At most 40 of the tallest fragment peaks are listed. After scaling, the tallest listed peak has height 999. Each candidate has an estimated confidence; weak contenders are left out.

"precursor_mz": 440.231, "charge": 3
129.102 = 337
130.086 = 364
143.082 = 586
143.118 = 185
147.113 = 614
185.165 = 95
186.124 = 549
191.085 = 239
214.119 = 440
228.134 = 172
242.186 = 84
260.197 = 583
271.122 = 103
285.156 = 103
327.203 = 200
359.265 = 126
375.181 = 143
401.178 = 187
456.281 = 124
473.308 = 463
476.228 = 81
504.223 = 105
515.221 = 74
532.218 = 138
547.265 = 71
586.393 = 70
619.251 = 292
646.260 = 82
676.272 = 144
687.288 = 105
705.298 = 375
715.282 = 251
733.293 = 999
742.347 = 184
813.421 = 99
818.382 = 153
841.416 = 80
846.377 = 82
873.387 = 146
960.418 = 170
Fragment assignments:
- 147.11: y1 +K
- 260.20: y2 +I
- 359.27: y3 +V
- 473.31: y4 +N
- 586.39: y5 +I
- 375.18: b3 +SMR
- 504.22: b4 +E
- 619.25: b5 +D
- 676.27: b6 +G
- 733.29: b7 +G
- 846.38: b8 +I
- 960.42: b9 +N
- 129.10: y1-H2O
- 130.09: y1-NH3
- 242.19: y2-H2O
- 456.28: y4-NH3
- 715.28: b7-H2O
- 191.09: a2
- 476.23: a4
- 705.30: a7
- 818.38: a8
- 186.12: internal-NV-CO
- 214.12: internal-NV
- 228.13: internal-IN
- 285.16: internal-GIN
- 327.20: internal-INV
- 401.18: internal-RED
- 532.22: internal-MRED
Best match: SMREDGGINVIK (confidence 99%)
Elemental formula: C54H95N17O19S; Intensity explained: 81%; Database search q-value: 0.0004; Protein match: Glutamine synthetase (gln1, Q9AXD1); Protein positions: 256-267; Taxon: Beta vulgaris; Residues the ladder does not order: S1-R3

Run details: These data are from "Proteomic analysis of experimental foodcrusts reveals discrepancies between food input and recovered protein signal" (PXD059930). The proteins were cleaved with trypsin. Fragmentation was carried out by HCD, with Orbitrap Fusion as the instrument.